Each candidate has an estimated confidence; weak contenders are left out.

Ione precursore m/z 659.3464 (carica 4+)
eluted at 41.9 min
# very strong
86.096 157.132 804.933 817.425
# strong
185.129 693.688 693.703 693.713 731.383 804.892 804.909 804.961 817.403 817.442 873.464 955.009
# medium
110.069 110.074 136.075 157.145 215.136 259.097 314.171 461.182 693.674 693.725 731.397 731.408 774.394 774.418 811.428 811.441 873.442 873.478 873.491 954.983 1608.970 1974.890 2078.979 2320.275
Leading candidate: AIEEIGLYHPVQNPSRIEVNAER
ID confidence: very likely
Chemical formula: C115H184N34O37
Precursor error: +0.1 ppm
Explained intensity: 48%
Neutral mass: 2633.356 Da
Residues whose order the peaks leave open: A1-I2, G6-L7, P10-R23
Peak annotations: 804.933 [y14²⁺]; 873.464 [y15²⁺]; 954.983 [y16²⁺]; 693.703 [y18³⁺]; 731.397 [y19³⁺]; 774.418 [y20³⁺]; 817.425 [y21³⁺]; 185.129 [b2]; 314.171 [b3]; 157.132 [a2]; 86.096 [imm(L/I)]; 110.069 [imm(H)]; 136.075 [imm(Y)]

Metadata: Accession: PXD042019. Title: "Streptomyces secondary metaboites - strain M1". The analysed material came from Streptomyces globisporus. Sample details: strain: M1 (rhizosphere isolate); material: mycelium (intracellular proteins); time: 3 days; extract: tryptic/Lys-C peptides of TCA-precipitated protein. The digesting enzyme was trypsin. The experiment used TripleTOF 5600 as its mass spectrometer.